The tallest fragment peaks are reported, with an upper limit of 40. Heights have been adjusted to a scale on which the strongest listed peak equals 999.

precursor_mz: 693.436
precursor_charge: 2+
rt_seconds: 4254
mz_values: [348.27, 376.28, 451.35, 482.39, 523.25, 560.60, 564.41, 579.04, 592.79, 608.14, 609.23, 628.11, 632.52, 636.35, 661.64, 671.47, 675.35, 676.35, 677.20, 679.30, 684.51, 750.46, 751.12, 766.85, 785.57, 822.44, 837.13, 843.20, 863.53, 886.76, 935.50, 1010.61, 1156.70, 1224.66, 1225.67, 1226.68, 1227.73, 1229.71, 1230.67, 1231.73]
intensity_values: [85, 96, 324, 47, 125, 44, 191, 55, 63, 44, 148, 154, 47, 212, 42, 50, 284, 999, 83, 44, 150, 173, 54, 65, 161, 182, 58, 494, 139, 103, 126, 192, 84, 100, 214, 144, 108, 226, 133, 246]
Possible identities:
* (+304.21)-AFLGELK(+304.21) (80%)
Measured neutral mass: 1384.857 Da
What each peak is:
- a1+, 348.27
- b1+, 376.28
- y1+, 451.35
- b2+, 523.25
- y2+, 564.41
- b3+, 636.35
- b4-H2O+ or y3-H2O+, 675.35
- y3-NH3+ or b4-NH3+, 676.35
- prec-H2O++, 684.51
- y4+, 750.46
- b5+, 822.44
- y5+, 863.53
- b6+, 935.50
- y6+, 1010.61

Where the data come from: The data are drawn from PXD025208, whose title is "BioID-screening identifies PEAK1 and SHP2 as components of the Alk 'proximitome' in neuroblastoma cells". The sample analysed here came from Homo sapiens. Sample conditions: strain: neuroblastoma cell line expressing inducible ALK-BirA*; material: cells; extract: streptavidin pull-down of biotinylated proteins. Proteolytic enzyme: trypsin. MS2 spectra: CID, acquired on Orbitrap Fusion Lumos. Low-resolution MS/MS; allow 0.5 m/z on fragment masses.